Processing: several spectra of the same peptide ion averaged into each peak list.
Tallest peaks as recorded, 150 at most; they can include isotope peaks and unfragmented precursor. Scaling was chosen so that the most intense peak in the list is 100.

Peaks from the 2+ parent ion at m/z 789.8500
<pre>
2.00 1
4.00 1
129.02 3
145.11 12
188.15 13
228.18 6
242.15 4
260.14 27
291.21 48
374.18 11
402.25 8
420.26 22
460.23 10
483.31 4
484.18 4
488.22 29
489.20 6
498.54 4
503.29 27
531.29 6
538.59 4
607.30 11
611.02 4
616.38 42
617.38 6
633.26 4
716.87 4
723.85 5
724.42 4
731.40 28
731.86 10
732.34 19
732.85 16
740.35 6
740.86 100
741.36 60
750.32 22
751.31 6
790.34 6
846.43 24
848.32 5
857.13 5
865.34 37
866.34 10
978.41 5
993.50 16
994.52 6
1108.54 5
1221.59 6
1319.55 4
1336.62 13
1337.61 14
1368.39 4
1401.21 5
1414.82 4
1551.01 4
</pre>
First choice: (itraq4)-DNNFDDIT(ph)EK(itraq4), probability 0.99
Calculated mass: 1577.6854 Da
Cleavages seen: 7 of 9
Residues whose order the peaks leave open: F4-D5, I7-T8
Marked peaks: 145.11 tag ion, 260.14 b1, 291.21 y1, 374.18 b2, 402.25 y2-H2O, 420.26 y2, 460.23 a3, 488.22 b3, 503.29 y3-H3PO4, 616.38 y4-H3PO4, 617.38 y4-H3PO4 iso1, 731.40 y5-H3PO4, 740.86 prec-H3PO4²⁺, 741.36 prec-H3PO4²⁺ iso1, 750.32 b5, 751.31 b5 iso1, 846.43 y6-H3PO4, 848.32 b6-NH3, 865.34 b6, 866.34 b6 iso1, 993.50 y7-H3PO4, 1221.59 y9-H3PO4, 1319.55 y9

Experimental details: Taxonomy: Plasmodium falciparum. Spectra were acquired by HCD fragmentation.